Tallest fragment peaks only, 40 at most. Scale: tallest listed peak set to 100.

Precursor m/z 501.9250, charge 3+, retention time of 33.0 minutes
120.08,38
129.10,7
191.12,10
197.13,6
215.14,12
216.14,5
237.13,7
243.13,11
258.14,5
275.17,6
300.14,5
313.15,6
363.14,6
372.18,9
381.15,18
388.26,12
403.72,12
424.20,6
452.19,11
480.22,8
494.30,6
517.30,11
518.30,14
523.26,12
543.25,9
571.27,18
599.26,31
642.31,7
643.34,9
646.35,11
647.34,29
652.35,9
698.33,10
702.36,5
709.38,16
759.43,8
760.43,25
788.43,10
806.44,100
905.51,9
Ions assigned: {"y(4)": 494.30, "y(6)": 652.35, "y(7)": 709.38, "y(8)": 806.44, "y(8)^2": 403.72, "y(9)": 905.51, "y(12)^2": 643.34, "b(5)": 599.26, "b(5)^2": 300.14, "b(6)": 698.33, "y(8)-H2O": 788.43, "a(2)": 191.12, "a(5)": 571.27, "int(VP)": 197.13, "int(PGSA)": 313.15, "int(DQH)": 381.15, "int(ADQH)": 452.19, "int(DQHV)": 480.22, "immonium F": 120.08}
Assignment: FADQHVPGSAFTVK 90%
Mods: none | Molecular formula: C69H102N18O20 | Theoretical neutral mass: 1502.7518 Da | Error: +0.9 ppm | Measured neutral mass: 1502.753 Da | Residues the ladder does not order: F1-A2, D3-H5, S9-A10, F11-K14

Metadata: Source organism: Cyprinus carpio. Recorded for this sample: material: skin mucus; treatment: Ichthyophthirius multifiliis exposure by cohabitation; time: 1 day post-exposure; group: exposed 1 day. Digest: trypsin. Which instrument? TripleTOF 5600.